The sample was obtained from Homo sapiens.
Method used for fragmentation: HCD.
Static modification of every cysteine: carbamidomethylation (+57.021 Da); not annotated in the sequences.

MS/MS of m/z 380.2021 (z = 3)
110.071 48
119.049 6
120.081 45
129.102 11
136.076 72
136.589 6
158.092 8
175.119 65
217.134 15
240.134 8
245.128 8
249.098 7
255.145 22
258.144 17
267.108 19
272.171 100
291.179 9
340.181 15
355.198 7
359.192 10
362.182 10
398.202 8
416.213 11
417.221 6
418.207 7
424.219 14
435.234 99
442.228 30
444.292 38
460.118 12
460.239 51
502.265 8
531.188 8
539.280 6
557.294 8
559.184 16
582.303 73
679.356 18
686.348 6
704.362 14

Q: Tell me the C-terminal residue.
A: Arginine, written R.

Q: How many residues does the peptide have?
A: It has 9 residues.

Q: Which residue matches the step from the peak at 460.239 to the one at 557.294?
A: Subtraction gives 97.055, which matches the residue mass of proline (P) (97.053).

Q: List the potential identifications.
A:
  KETTPFYPR [99%]

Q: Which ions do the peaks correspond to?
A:
- y1, 175.119
- y2, 272.171
- y2^2, 136.589
- y3, 435.234
- y4, 582.303
- y5, 679.356
- y5^2, 340.181
- b2, 258.144
- b3, 359.192
- b4, 460.239
- b5, 557.294
- b6, 704.362
- y1-17, 158.092
- y2-17, 255.145
- y3-18, 417.221
- y3-17, 418.207
- b2-18, 240.134
- b4-18, 442.228
- b5-18, 539.280
- b6-18, 686.348
- PF-28 internal, 217.134
- PF internal, 245.128
- immonium F, 120.081
- immonium Y, 136.076